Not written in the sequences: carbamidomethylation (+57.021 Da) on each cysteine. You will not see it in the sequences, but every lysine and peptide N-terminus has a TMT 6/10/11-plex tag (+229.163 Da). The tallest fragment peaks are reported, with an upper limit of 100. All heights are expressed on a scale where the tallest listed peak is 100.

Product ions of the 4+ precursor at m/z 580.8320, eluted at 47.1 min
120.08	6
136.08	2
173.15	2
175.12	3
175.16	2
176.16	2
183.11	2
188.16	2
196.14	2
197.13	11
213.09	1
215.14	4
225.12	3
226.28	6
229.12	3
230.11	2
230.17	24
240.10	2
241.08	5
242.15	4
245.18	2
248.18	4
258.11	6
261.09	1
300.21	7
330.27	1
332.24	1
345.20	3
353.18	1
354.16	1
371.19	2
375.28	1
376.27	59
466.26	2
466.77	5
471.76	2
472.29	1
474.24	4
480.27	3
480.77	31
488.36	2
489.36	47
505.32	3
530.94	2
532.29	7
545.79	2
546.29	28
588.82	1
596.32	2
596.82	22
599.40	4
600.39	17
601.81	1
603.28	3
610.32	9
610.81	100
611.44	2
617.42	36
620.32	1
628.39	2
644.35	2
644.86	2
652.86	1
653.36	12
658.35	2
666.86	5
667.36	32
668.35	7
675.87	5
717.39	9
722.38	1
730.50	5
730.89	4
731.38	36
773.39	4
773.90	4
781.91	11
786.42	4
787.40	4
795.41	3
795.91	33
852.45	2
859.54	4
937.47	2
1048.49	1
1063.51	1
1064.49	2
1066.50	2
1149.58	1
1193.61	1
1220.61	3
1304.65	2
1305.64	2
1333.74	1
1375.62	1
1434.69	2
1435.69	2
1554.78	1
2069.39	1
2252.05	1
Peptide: DEEKMELQEIQLK
Match confidence: toss-up
Not ruled out: DEEKMEIQEIQLK (toss-up)
These differ only by I and L, which have the same mass.
Fragment matches (top candidate): b6 2+ at 610.81; y1 at 376.27; y2 at 489.36; b8 2+ at 731.38; y3 at 617.42; b9 2+ at 795.91; b7 2+ at 667.36; b4 2+ at 480.77; b5 2+ at 546.29; tag ion at 230.17; y3-NH3 at 600.39; QE internal at 258.11; y4 at 730.50; LQ internal at 242.15; y5 at 859.54; b2 at 474.24; y3-H2O at 599.40; b1 at 345.20; b3 at 603.28; b6 at 1220.61; b4-H2O 2+ at 471.76; QE-H2O internal at 240.10; b10 2+ at 852.45; b7-H2O 2+ at 658.35; ELQ internal at 371.19; QE-CO internal at 230.11; y2 2+ at 245.18; ELQ-H2O internal at 353.18; b8-H2O 2+ at 722.38; b6-H2O 2+ at 601.81; ME internal at 261.09

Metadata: The sample under study is from Homo sapiens. Experimental condition: strain: SaOS-2; material: osteosarcoma cells; tmt mix: MST4 overexpression and empty vector control, three replicates each. Proteolysis was carried out with trypsin. The measurements used Orbitrap Fusion as the mass spectrometer and HCD for fragmentation.